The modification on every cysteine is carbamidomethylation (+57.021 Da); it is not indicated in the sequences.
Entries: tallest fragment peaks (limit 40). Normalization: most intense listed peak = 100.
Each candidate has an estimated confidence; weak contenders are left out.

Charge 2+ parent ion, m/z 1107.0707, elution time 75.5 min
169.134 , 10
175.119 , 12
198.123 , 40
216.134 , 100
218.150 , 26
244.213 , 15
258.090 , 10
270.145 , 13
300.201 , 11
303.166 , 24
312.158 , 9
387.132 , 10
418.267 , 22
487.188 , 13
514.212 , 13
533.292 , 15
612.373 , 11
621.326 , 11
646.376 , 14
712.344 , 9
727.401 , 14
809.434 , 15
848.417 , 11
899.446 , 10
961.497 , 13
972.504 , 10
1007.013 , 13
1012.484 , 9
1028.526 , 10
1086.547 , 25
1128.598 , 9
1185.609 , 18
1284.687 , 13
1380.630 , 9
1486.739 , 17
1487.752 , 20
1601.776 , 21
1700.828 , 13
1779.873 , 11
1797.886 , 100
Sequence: LSSKPVDSDVVNYYLDSIAK (prob. 0.99)
Mods: none | Theoretical neutral mass: 2212.1263 Da | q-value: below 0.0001 | Neutral mass: 2212.127 Da
Identified fragments: 198.123 int SK-H2O, 216.134 int SK, 218.150 y2, 270.145 b3-H2O, 303.166 int SSK, 312.158 int PVD, 418.267 y4, 514.212 int PVDSD, 533.292 y5, 612.373 b6, 621.326 b12 2+, 646.376 y6, 727.401 b7, 809.434 y7, 899.446 y16 2+, 972.504 y8, 1007.013 y18 2+, 1028.526 b10, 1086.547 y9, 1185.609 y10, 1284.687 y11, 1486.739 y13, 1487.752 y13 13C, 1601.776 y14, 1700.828 y15, 1779.873 y16-H2O, 1797.886 y16

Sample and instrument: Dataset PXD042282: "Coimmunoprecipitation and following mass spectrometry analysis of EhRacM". Sampled organism(s): Entamoeba histolytica HM-1:IMSS. Sample conditions: strain: HM-1:IMSS; material: trophozoites; genotype: HA-EhRacM overexpression; treatment: DSP crosslinking; medium: BIS medium; extract: anti-HA co-immunoprecipitation eluate. Proteolytic enzyme: trypsin. The instrument was Orbitrap Fusion Lumos.